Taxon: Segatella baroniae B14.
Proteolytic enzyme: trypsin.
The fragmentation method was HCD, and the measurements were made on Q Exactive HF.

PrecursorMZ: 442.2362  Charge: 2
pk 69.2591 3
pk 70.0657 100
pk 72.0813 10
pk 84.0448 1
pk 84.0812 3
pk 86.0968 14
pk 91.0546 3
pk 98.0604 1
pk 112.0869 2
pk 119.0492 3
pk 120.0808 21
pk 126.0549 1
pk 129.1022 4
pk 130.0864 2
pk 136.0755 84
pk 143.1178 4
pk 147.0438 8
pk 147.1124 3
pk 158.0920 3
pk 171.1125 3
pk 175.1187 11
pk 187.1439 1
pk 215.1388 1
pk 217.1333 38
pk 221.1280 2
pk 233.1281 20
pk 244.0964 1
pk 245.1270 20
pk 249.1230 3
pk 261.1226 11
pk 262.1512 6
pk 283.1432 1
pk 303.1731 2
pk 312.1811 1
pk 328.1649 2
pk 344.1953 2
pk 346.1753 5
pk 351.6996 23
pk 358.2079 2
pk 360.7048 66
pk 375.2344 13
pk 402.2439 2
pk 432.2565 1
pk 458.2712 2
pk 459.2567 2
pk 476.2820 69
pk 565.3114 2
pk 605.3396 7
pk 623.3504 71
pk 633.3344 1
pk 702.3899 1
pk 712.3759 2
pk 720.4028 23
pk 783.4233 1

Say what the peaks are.
70.0657: immonium P; 86.0968: immonium L/I; 112.0869: immonium R-NH3; 120.0808: immonium F; 136.0755: immonium Y; 158.0920: y1-NH3; 175.1187: y1; 187.1439: internal TI-CO; 215.1388: internal TI; 221.1280: internal FT-CO; 233.1281: a2; 245.1270: y2-NH3; 249.1230: internal FT; 261.1226: b2; 262.1512: y2; 303.1731: y5-H2O++; 312.1811: y5++; 328.1649: internal PFT-H2O; 346.1753: internal PFT; 351.6996: y6-H2O++; 358.2079: y3-NH3; 360.7048: y6++; 375.2344: y3; 458.2712: y4-H2O; 459.2567: y4-NH3; 476.2820: y4; 605.3396: y5-H2O; 623.3504: y5; 702.3899: y6-H2O; 720.4028: y6

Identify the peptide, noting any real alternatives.
YPFTISR (high)

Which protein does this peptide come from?
Uncharacterized protein (PBR_0479, D8DZY2), residues 72 to 78.

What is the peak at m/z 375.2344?
For m/z 375.2344, the assignment is y3: the last 3 residues (ISR), charge 1+.

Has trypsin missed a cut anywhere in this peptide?
Zero missed sites.

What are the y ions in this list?
y1, y2, y3, y4, y5 and y6.